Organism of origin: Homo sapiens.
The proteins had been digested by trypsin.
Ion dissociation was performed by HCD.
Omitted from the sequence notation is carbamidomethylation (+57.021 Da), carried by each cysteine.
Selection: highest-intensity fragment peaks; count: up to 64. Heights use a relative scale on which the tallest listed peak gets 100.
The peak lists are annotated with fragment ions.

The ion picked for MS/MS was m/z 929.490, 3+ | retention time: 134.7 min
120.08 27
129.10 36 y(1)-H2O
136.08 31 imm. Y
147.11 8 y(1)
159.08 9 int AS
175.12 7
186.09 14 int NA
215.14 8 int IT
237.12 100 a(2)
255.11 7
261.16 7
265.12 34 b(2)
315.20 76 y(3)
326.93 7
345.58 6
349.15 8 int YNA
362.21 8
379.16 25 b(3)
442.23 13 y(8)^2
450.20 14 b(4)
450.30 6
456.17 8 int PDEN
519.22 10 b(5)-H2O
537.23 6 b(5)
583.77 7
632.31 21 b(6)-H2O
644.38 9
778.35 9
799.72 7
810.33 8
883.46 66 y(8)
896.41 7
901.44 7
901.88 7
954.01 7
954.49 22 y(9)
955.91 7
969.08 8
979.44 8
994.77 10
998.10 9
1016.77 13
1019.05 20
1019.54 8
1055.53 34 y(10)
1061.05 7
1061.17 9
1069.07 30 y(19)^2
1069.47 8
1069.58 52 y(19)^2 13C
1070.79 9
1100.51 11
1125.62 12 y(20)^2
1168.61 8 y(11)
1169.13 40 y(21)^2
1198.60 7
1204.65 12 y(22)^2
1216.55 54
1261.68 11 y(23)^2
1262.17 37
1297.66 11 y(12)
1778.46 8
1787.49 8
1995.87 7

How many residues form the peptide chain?
A total of 25 residues.

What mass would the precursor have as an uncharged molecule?
From (m/z − 1.00728) × 3 we get 2785.448 Da.

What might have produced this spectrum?
TYNASITLQQQLKELTAPDENIPAK
Confidence: very strong, 99%